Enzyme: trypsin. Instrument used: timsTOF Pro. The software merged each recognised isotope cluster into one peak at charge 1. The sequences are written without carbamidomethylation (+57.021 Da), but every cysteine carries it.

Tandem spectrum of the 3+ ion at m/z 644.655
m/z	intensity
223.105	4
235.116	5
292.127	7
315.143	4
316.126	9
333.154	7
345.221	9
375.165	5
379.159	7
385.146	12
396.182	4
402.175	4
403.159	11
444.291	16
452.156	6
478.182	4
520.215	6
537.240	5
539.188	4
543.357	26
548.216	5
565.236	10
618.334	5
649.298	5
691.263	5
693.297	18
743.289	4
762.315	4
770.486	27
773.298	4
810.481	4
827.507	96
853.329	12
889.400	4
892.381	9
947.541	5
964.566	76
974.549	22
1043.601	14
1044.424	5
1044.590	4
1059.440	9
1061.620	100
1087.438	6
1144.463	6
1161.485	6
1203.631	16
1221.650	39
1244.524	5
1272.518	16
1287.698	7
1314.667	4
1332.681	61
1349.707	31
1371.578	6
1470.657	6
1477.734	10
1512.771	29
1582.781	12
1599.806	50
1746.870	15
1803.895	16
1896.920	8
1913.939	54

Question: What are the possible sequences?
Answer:
1) QGFSYQCPHGQVVVAVR - very strong, 99%

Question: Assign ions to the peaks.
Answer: {"y3 +AVR": 345.221, "y4 +V": 444.291, "y5 +V": 543.357, "y7 +QV": 770.486, "y8 +G": 827.507, "y9 +H": 964.566, "y10 +P": 1061.620, "y11 +C": 1221.650, "y12 +Q": 1349.707, "y13 +Y": 1512.771, "y14 +S": 1599.806, "y15 +F": 1746.870, "y16 +G": 1803.895, "b3 +QGF": 333.154, "y8-NH3": 810.481, "y9-NH3": 947.541, "y10-NH3": 1044.590, "y12-NH3": 1332.681, "y14-NH3": 1582.781, "b3-H2O": 315.143, "b3-NH3": 316.126, "b4-H2O": 402.175, "b4-NH3": 403.159, "b5-H2O": 565.236, "b6-H2O": 693.297, "b7-H2O": 853.329, "b9-H2O": 1087.438, "b10-H2O": 1144.463, "b11-H2O": 1272.518, "b12-H2O": 1371.578, "b13-H2O": 1470.657, "int(YQ)": 292.127, "int(SYQ)": 379.159, "int(YQC)": 452.156, "int(SYQC)": 539.188, "int(PHGQVV)": 618.334}

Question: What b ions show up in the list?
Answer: b3.